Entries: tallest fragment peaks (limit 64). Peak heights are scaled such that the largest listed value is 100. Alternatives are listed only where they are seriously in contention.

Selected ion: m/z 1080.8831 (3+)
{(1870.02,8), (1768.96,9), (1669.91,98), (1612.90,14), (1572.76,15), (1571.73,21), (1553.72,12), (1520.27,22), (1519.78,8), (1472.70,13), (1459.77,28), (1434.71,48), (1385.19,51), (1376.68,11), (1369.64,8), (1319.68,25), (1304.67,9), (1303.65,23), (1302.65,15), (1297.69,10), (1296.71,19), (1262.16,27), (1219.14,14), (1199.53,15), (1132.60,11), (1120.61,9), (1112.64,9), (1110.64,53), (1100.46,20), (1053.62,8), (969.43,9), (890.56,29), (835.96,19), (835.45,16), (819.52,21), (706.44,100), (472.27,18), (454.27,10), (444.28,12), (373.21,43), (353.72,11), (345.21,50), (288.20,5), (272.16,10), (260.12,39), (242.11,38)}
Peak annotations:
288.20  y2
706.44  y6
353.72  y6++
819.52  y7
890.56  y8
1053.62  y9
1110.64  y10
1296.71  y11
1459.77  y12
1669.91  y14
835.45  y14++
1768.96  y15
1870.02  y16
1132.60  y20++
1262.16  y23++
1319.68  y24++
1434.71  y26++
1519.78  y28++
260.12  b3
373.21  b4
472.27  b5
1571.73  b16
345.21  y6-NH3++
1376.68  y25-NH3++
242.11  b3-H2O
454.27  b5-H2O
1553.72  b16-H2O
444.28  a5
272.16  int. TGI
835.96  y14++ 13C
1520.27  y28++ 13C
Candidates, best first:
1. TTGIVMDSGDGVTHTVPIYE[+57.0215]GYALPHAILR (prob. 0.90)
Molecular formula: C144H226N38O45S
Monoisotopic mass: 3239.6285 Da
Precursor error: -0.3 ppm
Cleavages seen: 18 of 29
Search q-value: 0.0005
Precursor neutral mass: 3239.627 Da
Residues whose order the peaks leave open: S8-D10, G11-H14, P17-I18, P25-I28, L29-R30

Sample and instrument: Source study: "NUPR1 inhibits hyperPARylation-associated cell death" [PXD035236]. Organism(s): Homo sapiens. Recorded for this sample: strain: MiaPaCa-2; material: cell lysate immunoprecipitate; genotype: Flag-NUPR1 overexpression; treatment: control (complete DMEM); time: 24 h; extract: anti-Flag immunoprecipitation. Proteolysis: trypsin. Spectra were acquired by HCD fragmentation; the instrument was Q Exactive Plus.